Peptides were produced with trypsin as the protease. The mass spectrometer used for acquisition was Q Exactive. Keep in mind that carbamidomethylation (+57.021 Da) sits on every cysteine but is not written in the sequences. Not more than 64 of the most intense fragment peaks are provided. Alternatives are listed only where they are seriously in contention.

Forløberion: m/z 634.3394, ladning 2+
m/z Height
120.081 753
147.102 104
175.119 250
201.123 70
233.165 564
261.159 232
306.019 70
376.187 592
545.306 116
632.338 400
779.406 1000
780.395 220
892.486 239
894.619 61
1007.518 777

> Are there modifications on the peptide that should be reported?
None to report.

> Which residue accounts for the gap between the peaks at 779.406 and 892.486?
Delta = 113.080; match: leucine or isoleucine (L/I) (residue mass 113.084).

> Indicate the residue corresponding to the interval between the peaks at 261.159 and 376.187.
A gap of 115.028 fits aspartate (D), residue mass 115.027.

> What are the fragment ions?
175.119: y1 +R
545.306: y5
632.338: y6 +S
779.406: y7 +F
892.486: y8 +I
1007.518: y9 +D
261.159: b2 +FL
376.187: b3 +D
780.395: b7
233.165: a2
120.081: imm. F

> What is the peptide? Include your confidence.
FLDIFSGVVDR
Estimated probability: 99%

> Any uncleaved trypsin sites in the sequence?
Zero missed sites.

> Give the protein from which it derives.
Sensor kinase CckA (cckA, P0DOA0), residues 463 to 473.

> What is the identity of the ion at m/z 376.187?
Ion b3 is the peak at m/z 376.187: the first 3 residues (FLD), charge 1+.

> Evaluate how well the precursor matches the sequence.
m/z calculated: 634.3377. Resulting error: +2.7 ppm.